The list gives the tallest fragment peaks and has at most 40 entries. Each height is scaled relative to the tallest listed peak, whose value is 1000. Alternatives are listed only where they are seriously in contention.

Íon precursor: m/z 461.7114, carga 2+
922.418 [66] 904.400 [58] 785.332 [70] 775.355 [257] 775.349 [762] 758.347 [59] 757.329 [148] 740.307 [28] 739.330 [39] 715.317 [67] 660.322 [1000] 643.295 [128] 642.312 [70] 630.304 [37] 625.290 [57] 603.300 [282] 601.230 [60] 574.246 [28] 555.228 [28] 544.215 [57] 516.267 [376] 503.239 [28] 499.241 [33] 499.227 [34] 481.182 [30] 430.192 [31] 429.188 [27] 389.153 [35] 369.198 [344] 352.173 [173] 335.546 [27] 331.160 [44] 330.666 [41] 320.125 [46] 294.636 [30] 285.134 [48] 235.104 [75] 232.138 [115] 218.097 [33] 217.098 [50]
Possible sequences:
1. FDGSFHGR	confident
PTMs: none
Molecular formula: C41H55N13O12
Theoretical neutral mass: 921.4093 Da
Precursor mass error: -1.2 ppm
Matched intensity: 76%
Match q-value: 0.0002
Protein: Acetylornithine aminotransferase 2 (argD2, Q9A652)
Precursor neutral mass: 921.408 Da
Specificity: one end was not made by the enzyme
Residues whose order the peaks leave open: G7-R8
Fragment annotation:
232.138,y2
235.104,a2
285.134,internal-FH
320.125,b3
330.666,y6²⁺
352.173,y3-NH3
369.198,y3
429.188,internal-GSFH
499.241,y4-NH3
516.267,y4
603.300,y5
642.312,y6-H2O
643.295,y6-NH3
660.322,y6
757.329,y7-H2O
775.349,y7
922.418,p

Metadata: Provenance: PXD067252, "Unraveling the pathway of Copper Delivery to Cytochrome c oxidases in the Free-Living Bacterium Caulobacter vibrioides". The sample was sourced from Caulobacter vibrioides NA1000. Recorded for this sample: strain: NA1000; material: whole cells. The enzyme used for digestion was trypsin. Mass spectrometer used: timsTOF Pro.